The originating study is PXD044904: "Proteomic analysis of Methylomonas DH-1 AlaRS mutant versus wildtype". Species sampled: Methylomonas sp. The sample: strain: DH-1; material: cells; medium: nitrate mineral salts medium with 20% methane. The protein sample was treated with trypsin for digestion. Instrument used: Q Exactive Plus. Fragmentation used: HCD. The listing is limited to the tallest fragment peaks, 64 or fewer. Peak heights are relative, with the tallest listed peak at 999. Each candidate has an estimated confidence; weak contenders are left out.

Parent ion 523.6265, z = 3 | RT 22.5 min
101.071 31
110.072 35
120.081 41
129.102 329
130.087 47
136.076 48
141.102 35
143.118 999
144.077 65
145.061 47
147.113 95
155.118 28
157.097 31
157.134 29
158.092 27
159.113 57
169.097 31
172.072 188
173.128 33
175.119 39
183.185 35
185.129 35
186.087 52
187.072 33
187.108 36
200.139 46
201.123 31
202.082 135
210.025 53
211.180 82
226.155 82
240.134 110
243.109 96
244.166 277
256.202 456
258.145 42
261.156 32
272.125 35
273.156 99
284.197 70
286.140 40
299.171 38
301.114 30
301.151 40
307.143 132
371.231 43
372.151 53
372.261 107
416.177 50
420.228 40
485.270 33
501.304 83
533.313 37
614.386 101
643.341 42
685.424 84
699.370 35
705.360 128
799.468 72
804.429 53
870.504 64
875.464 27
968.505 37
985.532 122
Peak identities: 129.102: y1-H2O+, 130.087: y1-NH3+, 143.118: a1+, 145.061: int SG, 147.113: y1+, 157.097: int GV, 157.134: int AL-CO, 158.092: int AN-CO, 173.128: int LS-CO, 185.129: int AL, 186.087: int AN, 187.072: int DA, 201.123: int LS, 202.082: int SGG, 226.155: y2-H2O+, 240.134: int EK-H2O, 244.166: y2+, 256.202: a2+, 258.145: int EK, 272.125: int GVD, 284.197: b2+, 286.140: int VDA, 299.171: int NAL, 301.114: int DAN, 301.151: int SGGV, 371.231: b3+, 372.151: int DANA, 372.261: y3+, 485.270: b5+, 501.304: y4+, 614.386: y5+, 643.341: y13++, 685.424: y6+, 699.370: b7+, 799.468: y7+, 870.504: y8+, 968.505: y9-NH3+, 985.532: y9+
Candidate peptides:
1) (cam)-LLSGGVDANALEKPK, 75%
Measured neutral mass: 1567.858 Da